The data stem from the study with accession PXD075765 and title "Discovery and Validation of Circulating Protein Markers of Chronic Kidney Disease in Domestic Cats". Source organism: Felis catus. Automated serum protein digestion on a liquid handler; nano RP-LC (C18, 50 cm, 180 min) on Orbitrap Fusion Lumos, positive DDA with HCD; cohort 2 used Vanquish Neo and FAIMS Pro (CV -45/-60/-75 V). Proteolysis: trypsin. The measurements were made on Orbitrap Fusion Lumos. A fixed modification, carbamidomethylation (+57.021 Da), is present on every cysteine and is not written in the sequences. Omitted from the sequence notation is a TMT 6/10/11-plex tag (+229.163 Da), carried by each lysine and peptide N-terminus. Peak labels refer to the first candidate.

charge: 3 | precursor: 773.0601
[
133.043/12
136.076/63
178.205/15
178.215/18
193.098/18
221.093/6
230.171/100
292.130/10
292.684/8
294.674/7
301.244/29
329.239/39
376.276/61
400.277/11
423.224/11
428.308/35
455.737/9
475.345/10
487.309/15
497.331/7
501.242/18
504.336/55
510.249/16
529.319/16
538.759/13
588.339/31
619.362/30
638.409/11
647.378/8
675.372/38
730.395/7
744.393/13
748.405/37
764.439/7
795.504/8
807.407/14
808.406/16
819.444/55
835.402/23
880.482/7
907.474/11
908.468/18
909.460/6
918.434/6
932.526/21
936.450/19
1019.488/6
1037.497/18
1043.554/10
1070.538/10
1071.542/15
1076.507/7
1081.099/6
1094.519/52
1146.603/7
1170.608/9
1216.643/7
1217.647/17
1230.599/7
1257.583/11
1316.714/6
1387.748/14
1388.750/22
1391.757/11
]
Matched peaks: 376.276 y1; 504.336 y2; 619.362 y3; 748.405 y4; 819.444 y5; 932.526 y6; 329.239 b1; 428.308 b2; 588.339 b3; 675.372 b4; 835.402 b5; 936.450 b6; 1037.497 b7; 1094.519 b8; 1257.583 b9; 487.309 y2-NH3; 730.395 y4-H2O; 1043.554 y7-NH3; 918.434 b6-H2O; 1019.488 b7-H2O; 1076.507 b8-H2O; 301.244 a1; 647.378 a4; 807.407 a5; 193.098 GY-CO internal; 221.093 GY internal; 292.130 YQ internal; 133.043 imm(C(cam)); 136.076 imm(Y); 230.171 whole tag
Ranking:
#1 VVCSCTTGYQLAEDQK, probability 99%
PTMs: only the fixed ones
Calculated monoisotopic mass: 2316.1496 Da
Precursor mass error: +3.8 ppm
Share of listed intensity explained: 68%
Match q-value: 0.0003
Precursor neutral mass: 2316.158 Da